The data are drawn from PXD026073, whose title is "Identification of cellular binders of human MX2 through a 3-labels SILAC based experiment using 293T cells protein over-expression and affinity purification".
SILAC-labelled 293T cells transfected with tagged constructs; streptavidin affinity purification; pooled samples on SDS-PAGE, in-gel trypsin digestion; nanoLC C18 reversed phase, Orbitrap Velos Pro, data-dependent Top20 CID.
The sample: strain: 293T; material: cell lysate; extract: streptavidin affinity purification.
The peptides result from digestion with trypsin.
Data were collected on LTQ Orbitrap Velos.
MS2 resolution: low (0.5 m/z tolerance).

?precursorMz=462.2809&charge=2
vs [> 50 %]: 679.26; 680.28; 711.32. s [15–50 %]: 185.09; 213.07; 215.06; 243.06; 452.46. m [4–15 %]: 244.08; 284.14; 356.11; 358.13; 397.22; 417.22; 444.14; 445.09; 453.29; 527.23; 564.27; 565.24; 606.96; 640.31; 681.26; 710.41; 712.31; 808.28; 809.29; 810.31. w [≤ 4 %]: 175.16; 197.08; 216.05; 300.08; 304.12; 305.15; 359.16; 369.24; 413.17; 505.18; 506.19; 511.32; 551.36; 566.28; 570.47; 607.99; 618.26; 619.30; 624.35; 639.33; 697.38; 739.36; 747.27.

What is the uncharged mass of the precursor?
M = (m/z − 1.00728) × 2 = 922.547 Da.

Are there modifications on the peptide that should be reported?
Yes (a heavy SILAC label on R8).

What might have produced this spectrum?
LVALNLDR[Label:13C(6)15N(4)]
Chance of being right: 0.99

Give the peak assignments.
300.08 = y2, 413.17 = y3, 527.23 = y4, 640.31 = y5, 711.32 = y6, 356.11 = y6²⁺, 213.07 = b2, 284.14 = b3, 397.22 = b4, 624.35 = b6, 739.36 = b7, 369.24 = a4, 185.09 = y1 or a2, 712.31 = y6 13C